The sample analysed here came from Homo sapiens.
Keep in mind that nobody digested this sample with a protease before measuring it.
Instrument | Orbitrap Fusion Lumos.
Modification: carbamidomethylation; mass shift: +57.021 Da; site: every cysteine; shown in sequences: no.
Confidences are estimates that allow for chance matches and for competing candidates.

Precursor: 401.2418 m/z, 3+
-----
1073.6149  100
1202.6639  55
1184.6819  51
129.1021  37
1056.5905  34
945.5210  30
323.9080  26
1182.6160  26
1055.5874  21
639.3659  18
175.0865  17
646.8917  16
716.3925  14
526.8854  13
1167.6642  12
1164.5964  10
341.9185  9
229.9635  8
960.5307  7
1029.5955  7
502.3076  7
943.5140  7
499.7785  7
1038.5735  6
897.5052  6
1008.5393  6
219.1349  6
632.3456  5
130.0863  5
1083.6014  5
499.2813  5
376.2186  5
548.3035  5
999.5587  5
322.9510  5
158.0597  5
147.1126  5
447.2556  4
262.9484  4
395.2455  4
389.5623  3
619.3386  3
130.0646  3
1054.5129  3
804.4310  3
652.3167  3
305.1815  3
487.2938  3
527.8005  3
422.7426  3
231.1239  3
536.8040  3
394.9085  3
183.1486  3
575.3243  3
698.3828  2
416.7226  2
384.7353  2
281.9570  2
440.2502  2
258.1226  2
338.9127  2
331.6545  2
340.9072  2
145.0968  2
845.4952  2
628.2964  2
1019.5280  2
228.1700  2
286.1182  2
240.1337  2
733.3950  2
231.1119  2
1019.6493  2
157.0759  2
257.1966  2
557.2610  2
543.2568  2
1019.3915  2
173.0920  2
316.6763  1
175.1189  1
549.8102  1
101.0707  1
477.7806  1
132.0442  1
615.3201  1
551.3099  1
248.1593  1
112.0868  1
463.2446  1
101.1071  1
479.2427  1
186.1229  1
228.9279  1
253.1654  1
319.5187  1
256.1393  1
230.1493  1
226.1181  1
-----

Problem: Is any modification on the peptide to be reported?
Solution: None.

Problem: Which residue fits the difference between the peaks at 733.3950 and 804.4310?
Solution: A difference of 71.0360 is observed; it matches alanine (A), residue mass 71.0371.

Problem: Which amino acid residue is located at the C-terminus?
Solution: Lysine, K.

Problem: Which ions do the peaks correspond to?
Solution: a1 101.1071, Imm-R-NH3 112.0868, y1-H2O 129.1021, y1-NH3 130.0863, y1 147.1126, y2-H2O 230.1493, y2 248.1593, y6++ 316.6763, b9++ 477.7806, y5 575.3243, y6-NH3 615.3201, y6 632.3456, y7 733.3950, y8 804.4310, y9 960.5307, b10-NH3 1038.5735, y10-NH3 1056.5905, y10 1073.6149

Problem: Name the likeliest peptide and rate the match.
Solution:
1. KLRATGGNRTK: firm, 99%

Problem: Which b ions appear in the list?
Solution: b9.

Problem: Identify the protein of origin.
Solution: Small ribosomal subunit protein uS11 (RPS14, P62263), residues 96 to 106.